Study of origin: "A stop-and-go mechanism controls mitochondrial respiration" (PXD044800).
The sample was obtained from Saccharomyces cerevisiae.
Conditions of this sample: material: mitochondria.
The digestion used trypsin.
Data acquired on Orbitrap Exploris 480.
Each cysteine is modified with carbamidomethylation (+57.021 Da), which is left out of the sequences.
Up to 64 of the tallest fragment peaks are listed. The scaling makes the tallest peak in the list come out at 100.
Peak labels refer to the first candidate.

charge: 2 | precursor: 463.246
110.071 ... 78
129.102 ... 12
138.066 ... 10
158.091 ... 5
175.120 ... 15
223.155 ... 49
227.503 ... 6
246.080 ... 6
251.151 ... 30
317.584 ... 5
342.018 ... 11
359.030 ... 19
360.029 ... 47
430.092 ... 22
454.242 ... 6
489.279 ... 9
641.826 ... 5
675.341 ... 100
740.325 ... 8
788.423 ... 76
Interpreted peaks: y1+ +R 175.120, y4+ +NTV 489.279, y6+ +GE 675.341, y7+ +L 788.423, b2+ +HL 251.151, y1-NH3+ 158.091, a2+ 223.155, precursor-H2O++ 454.242, immonium H 110.071
Suggested sequence: HLGENTVR (prob. 99%)
Modifications: none; Formula: C38H64N14O13; Calculated mass: 924.4777 Da; Intensity explained: 71%; Bonds covered: 4 of 7; Protein match: ATP synthase subunit beta, mitochondrial (ATP2, P00830); Neutral mass: 924.477 Da; Cleavage: one end was not made by the enzyme; Residues whose order the peaks leave open: G3-E4, N5-V7